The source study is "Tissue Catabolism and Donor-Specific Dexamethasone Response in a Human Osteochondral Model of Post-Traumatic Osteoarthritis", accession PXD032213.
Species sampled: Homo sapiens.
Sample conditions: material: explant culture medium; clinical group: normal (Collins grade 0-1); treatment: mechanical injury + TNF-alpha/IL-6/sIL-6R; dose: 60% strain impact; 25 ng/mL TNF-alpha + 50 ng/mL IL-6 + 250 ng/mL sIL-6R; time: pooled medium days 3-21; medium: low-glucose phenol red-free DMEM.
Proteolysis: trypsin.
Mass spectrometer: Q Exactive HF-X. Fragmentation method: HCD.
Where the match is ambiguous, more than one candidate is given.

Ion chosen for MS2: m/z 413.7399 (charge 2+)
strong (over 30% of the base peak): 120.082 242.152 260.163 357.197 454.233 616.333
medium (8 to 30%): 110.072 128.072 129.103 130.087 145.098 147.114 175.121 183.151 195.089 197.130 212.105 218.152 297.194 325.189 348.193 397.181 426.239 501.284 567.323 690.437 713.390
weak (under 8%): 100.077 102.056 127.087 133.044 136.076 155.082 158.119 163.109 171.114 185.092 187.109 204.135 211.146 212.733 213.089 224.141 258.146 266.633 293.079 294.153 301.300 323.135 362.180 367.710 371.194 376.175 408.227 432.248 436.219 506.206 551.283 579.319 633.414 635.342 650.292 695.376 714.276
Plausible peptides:
#1 LPGGLEP[+15.9949]K | 0.75
#2 something unlisted | 0.25
Observed mass: 825.465 Da
Assignments:
  357.197 y7(2+)
  454.233 int(PGGLE)
  260.163 y2
  242.152 y2-H2O
  616.333 y6
  713.390 y7
  147.114 y1
  129.103 y1-H2O
  348.193 y7-H2O(2+)
  183.151 a2
  325.189 b4
  130.087 y1-NH3
  297.194 a4
  212.105 int(PGG)
  567.323 b6
  211.146 b2
  102.056 imm. E
  371.194 y3-H2O
  695.376 y7-H2O